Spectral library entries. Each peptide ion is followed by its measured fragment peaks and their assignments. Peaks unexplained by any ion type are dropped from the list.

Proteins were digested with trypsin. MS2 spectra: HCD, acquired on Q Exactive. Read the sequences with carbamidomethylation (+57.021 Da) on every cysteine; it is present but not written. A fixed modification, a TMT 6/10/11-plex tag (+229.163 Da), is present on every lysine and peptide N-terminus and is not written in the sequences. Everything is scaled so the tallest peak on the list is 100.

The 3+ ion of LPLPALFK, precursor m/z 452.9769
120.082  40.1 immonium F
141.104  14.4 PA-CO internal
169.099  15.5 PA internal
230.173  45.5 tag ion
315.262  13.1 a1
343.258  94.2 b1
376.280  55.0 y1
440.311  10.2 b2
523.350  77.7 y2
525.401  25.0 a3
553.396  100.0 b3
636.433  23.0 y3
693.492  14.5 a5
707.469  19.3 y4
721.487  26.6 b5
Est. probability: 99%

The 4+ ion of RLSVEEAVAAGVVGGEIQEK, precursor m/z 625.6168
101.072  3.4 immonium Q
102.056  9.4 immonium E
115.052  7.4 GG internal
143.083  2.0 AA internal
157.099  5.4 GV internal
187.073  5.8 GE internal
200.105  2.2 AAG internal
214.121  5.1 VGG internal
230.172  16.3 tag ion
242.152  3.4 IQ internal
244.095  7.7 GGE internal
308.190  11.8 y3-H2O^2
376.280  41.6 y1
407.756  2.1 b5^2
472.278  11.4 b6^2
487.314  6.2 y2-H2O
505.324  41.3 y2
507.798  32.1 b7^2
557.333  49.1 b8^2
583.845  3.2 b9-H2O^2
592.851  62.2 b9^2
615.373  5.9 y3-H2O
616.356  15.0 y3-NH3
628.370  26.8 b10^2
633.383  38.1 y3
656.881  100.0 b11^2
706.416  22.1 b12^2
746.468  8.8 y4
755.948  3.0 b13^2
784.458  3.6 b14^2
812.969  2.5 b15^2
813.471  3.0 b15^2 isotope
814.506  2.9 b5
877.491  2.7 b16^2
943.545  3.7 b6
986.591  2.1 a7
989.554  8.3 y7
1014.588  9.3 b7
1085.661  4.5 a8
1113.661  4.6 b8
1184.693  4.1 b9
1255.726  2.8 b10
1312.755  12.9 b11
1411.814  3.3 b12
Est. probability: 99%

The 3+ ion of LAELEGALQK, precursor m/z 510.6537
101.072  6.3 immonium Q
102.056  30.6 immonium E
157.135  6.9 AL-CO internal
169.062  2.7 EG-H2O internal
185.130  1.6 AL internal
187.073  5.7 EG internal
225.125  2.1 EL-H2O internal
230.172  40.9 tag ion
242.152  4.6 LQ internal
243.136  4.5 EL internal
244.160  12.0 y2-NH3^2
252.673  3.1 y2^2
258.111  1.6 EGA internal
300.159  1.4 LEG internal
309.216  2.0 y3^2
315.262  10.3 a1
343.257  21.3 b1
359.253  1.6 y1-NH3
376.279  83.1 y1
386.300  3.8 a2
414.295  28.2 b2
486.330  8.1 y2-H2O
487.312  39.2 y2-NH3
504.339  77.4 y2
515.344  13.3 a3
525.328  2.1 b3-H2O
543.339  100.0 b3
617.424  24.5 y3
628.429  7.4 a4
638.413  7.8 b4-H2O
656.424  55.0 b4
688.462  3.2 y4
728.459  1.4 y5-NH3
745.483  7.6 y5
757.471  5.0 a5
767.455  1.5 b5-H2O
785.467  24.0 b5
814.495  2.0 a6
824.478  2.8 b6-H2O
842.489  60.2 b6
885.532  12.7 a7
895.516  1.5 b7-H2O
913.527  22.1 b7
Est. probability: 99%

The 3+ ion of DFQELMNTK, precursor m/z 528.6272
101.072  3.1 immonium Q
102.056  15.2 immonium E
104.054  26.5 immonium M
120.081  6.4 immonium F
188.104  1.6 NT-CO internal
216.100  1.8 NT internal
230.172  31.4 tag ion
246.093  2.8 MN internal
287.185  2.6 y3-H2O^2
287.675  2.0 y3-NH3^2
345.200  32.9 b1
376.279  38.2 y1
459.317  6.1 y2-H2O
464.275  12.1 a2
477.328  29.8 y2
492.270  41.0 b2
573.362  9.7 y3-H2O
574.345  18.3 y3-NH3
591.372  46.8 y3
592.334  13.6 a3
620.330  58.4 b3
704.407  3.1 y4-H2O
705.388  11.5 y4-NH3
721.378  31.8 a4
732.345  2.9 b4-NH3
749.374  100.0 b4
834.463  7.1 a5
862.458  17.7 b5
Est. probability: 99%

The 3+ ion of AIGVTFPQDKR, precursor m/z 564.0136
101.073  4.9 immonium Q
120.082  40.5 immonium F
158.094  6.2 y1-NH3
175.121  28.5 y1
230.173  100.0 tag ion
244.096  4.8 QD internal
266.695  57.0 y2^2
273.214  13.0 a1
301.210  22.7 b1
414.296  12.7 b2
428.252  5.2 y5-NH3^2
436.766  8.0 y5^2
471.318  26.4 b3
510.302  5.6 y6^2
515.356  8.1 y2-NH3
532.382  14.9 y2
542.394  9.6 a4
570.389  22.9 b4
638.868  7.7 y9^2
653.423  8.6 b5-H2O
671.435  26.7 b5
695.412  8.9 y10^2
800.493  8.1 b6-H2O
855.498  12.3 y5-NH3
872.521  13.1 y5
1158.648  5.9 b9
Est. probability: 99%